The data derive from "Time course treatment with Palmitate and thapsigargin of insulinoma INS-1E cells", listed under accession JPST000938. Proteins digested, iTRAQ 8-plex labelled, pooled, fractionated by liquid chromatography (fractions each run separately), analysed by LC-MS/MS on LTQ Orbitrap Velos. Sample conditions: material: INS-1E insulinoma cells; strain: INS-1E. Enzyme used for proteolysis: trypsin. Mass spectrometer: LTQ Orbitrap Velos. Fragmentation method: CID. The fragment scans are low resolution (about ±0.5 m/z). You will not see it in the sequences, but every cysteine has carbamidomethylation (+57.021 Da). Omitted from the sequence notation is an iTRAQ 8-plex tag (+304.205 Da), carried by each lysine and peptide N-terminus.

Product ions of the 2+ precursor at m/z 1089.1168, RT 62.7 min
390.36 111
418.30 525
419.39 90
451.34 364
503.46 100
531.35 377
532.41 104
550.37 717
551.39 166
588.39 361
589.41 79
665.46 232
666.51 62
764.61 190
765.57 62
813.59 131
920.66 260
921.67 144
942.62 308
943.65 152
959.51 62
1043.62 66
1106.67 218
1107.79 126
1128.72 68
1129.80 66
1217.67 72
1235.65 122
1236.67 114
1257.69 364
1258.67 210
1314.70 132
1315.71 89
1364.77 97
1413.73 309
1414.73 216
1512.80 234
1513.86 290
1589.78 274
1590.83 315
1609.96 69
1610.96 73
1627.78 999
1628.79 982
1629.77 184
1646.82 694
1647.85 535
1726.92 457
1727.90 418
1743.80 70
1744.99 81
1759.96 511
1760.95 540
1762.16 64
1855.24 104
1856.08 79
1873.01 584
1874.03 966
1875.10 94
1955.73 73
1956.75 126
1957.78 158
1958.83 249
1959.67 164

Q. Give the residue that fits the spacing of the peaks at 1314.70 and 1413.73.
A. Measured gap 99.03 versus residue mass 99.07: a match to valine (V).

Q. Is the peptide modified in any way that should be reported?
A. No, there is none to report.

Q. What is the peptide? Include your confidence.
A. LLGPQEEGEGVVDVK
Est. probability: 0.99

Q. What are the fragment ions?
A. 1627.78: b13 | 1628.79: b13 iso1 | 550.37: y2 | 1646.82: y13 | 1760.95: y14 iso1 | 1647.85: y13 iso1 | 418.30: b1 | 1759.96: y14 | 1726.92: b14 | 1727.90: b14 iso1 | 531.35: b2 | 1257.69: b9 | 451.34: y1 | 588.39: b3 | 1590.83: y12 iso1 | 1413.73: b11 | 942.62: b6 | 1589.78: y12 | 920.66: y6 | 1512.80: b12 | 665.46: y3 | 1106.67: y8 | 1414.73: b11 iso1 | 1258.67: b9 iso1 | 764.61: y4 | 551.39: y2 iso1 | 943.65: b6 iso1 | 921.67: y6 iso1 | 1314.70: b10 | 813.59: b5 | 1107.79: y8 iso1 | 1235.65: y9 | 1236.67: y9 iso1 | 390.36: a1 | 503.46: a2 | 1364.77: y10 | 419.39: b1 iso1 | 1315.71: b10 iso1 | 589.41: b3 iso1 | 1217.67: y9-H2O | 1609.96: b13-H2O | 1128.72: b8 | 1043.62: a7 | 765.57: y4 iso1 | 666.51: y3 iso1

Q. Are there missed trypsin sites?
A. None were missed.

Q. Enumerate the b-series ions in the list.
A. b1, b2, b3, b5, b6, b8, b9, b10, b11, b12, b13 and b14.

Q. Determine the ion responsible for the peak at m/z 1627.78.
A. Assignment for m/z 1627.78: b13, i.e. the first 13 residues (LLGPQEEGEGVVD), charge 1+.

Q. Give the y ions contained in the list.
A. y1, y2, y3, y4, y6, y8, y9, y10, y12, y13 and y14.